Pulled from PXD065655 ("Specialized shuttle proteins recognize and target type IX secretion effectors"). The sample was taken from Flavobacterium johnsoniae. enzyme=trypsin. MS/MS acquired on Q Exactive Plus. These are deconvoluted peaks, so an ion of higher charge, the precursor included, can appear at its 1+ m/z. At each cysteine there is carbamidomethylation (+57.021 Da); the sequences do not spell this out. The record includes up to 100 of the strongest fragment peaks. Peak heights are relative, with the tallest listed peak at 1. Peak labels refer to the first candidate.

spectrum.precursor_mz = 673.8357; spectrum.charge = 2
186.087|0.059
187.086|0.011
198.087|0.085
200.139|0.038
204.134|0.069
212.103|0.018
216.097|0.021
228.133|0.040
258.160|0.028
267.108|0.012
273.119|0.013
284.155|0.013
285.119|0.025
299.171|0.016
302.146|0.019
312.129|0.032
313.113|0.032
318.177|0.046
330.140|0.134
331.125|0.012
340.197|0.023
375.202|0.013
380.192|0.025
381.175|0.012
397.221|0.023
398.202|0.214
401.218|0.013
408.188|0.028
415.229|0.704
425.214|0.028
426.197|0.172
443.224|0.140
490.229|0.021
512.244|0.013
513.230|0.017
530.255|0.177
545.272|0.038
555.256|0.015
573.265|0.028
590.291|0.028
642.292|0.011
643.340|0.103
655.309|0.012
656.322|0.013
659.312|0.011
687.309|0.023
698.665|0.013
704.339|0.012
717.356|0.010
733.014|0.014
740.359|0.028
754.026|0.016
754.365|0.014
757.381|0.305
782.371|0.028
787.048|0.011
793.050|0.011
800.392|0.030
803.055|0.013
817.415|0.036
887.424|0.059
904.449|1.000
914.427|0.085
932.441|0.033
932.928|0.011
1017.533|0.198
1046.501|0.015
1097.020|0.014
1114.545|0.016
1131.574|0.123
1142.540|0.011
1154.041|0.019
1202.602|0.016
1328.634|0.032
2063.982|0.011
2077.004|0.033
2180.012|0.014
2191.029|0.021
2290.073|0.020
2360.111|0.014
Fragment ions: nothing assigned
Match: unidentified
Measured neutral mass: 1345.657 Da